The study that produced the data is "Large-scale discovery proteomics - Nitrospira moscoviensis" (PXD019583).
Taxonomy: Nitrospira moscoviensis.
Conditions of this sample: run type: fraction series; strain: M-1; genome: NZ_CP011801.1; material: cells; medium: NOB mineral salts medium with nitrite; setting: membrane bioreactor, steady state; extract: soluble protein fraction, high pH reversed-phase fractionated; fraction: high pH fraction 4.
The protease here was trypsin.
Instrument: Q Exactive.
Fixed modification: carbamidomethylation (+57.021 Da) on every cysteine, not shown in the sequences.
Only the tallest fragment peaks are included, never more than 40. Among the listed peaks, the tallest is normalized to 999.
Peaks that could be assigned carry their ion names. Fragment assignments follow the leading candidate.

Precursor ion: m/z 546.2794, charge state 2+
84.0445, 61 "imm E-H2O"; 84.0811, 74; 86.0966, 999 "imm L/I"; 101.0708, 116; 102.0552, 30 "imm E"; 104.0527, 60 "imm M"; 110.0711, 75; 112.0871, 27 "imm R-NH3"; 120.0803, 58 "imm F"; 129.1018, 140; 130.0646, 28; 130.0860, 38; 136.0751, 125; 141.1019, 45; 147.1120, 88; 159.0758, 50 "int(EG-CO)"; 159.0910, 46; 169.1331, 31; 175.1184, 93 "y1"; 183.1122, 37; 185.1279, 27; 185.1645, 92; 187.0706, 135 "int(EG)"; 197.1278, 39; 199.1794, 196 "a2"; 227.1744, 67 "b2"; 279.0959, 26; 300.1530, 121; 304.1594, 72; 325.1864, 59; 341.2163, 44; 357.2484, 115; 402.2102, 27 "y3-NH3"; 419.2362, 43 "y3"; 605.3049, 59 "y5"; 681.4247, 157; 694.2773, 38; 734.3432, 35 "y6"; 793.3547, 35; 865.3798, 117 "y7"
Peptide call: LIMEGEPFR [99%]
Molecular formula: C49H78N12O14S | Error: -3.5 ppm | Matched intensity: 55% | Bonds covered: 5 of 8 | Precursor neutral mass: 1090.544 Da